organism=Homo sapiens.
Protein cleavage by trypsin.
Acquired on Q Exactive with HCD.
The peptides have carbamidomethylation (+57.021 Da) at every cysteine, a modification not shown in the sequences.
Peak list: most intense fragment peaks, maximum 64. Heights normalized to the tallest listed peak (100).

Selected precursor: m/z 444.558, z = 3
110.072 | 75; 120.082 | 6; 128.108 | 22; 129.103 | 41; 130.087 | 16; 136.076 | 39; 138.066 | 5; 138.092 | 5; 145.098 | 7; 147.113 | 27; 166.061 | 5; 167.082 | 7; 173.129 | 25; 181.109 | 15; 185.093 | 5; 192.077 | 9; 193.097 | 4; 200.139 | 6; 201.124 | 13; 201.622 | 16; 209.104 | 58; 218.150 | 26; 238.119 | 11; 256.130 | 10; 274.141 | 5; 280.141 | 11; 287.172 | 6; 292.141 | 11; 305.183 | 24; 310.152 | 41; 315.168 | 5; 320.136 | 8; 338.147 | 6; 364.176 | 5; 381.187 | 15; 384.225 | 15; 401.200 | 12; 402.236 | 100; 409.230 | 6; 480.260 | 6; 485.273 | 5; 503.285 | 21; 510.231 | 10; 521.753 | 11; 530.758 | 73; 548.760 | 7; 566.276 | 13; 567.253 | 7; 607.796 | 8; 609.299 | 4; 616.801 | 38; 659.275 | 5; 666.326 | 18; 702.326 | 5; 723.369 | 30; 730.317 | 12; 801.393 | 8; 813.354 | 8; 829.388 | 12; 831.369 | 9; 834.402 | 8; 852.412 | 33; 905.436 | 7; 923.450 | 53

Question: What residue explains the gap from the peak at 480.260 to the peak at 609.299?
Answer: Gap 129.039: glutamate (E), residue mass 129.043.

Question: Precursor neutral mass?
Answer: 1330.652 Da, where the mass equals 3 times (m/z − 1.00728).

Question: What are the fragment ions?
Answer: 147.113 [y1], 218.150 [y2], 305.183 [y3], 402.236 [y4], 201.622 [y4^2], 503.285 [y5], 723.369 [y7], 852.412 [y8], 923.450 [y9], 530.758 [y10^2], 566.276 [y11^2], 616.801 [y12^2], 201.124 [b2], 480.260 [b5], 609.299 [b6], 666.326 [b7], 829.388 [b8], 129.103 [y1-18], 130.087 [y1-17], 200.139 [y2-18], 287.172 [y3-18], 384.225 [y4-18], 485.273 [y5-18], 834.402 [y8-18], 905.436 [y9-18], 521.753 [y10-18^2], 607.796 [y12-18^2], 548.760 [b11-18^2], 173.129 [a2], 801.393 [a8], 167.082 [internal-PS-18], 181.109 [internal-AH-28], 185.093 [internal-PS], 209.104 [internal-AH], 238.119 [internal-PSA-18], 256.130 [internal-PSA], 280.141 [internal-AHA], 292.141 [internal-TAH-18], 310.152 [internal-TAH], 320.136 [internal-HAE-18], 338.147 [internal-HAE], 381.187 [internal-TAHA], 110.072 [imm(H)], 136.076 [imm(Y)]

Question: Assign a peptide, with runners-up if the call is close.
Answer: VTAHAEGYTPSAK
Probability correct: 99%

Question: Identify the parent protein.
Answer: Adipocyte enhancer-binding protein 1 (AEBP1, Q8IUX7), residues 953 to 965.

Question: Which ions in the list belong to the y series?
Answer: y1, y2, y3, y4, y5, y7, y8, y9, y10, y11 and y12.

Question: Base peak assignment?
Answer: The ion y4 accounts for m/z 402.236: the last 4 residues (PSAK), charge 1+.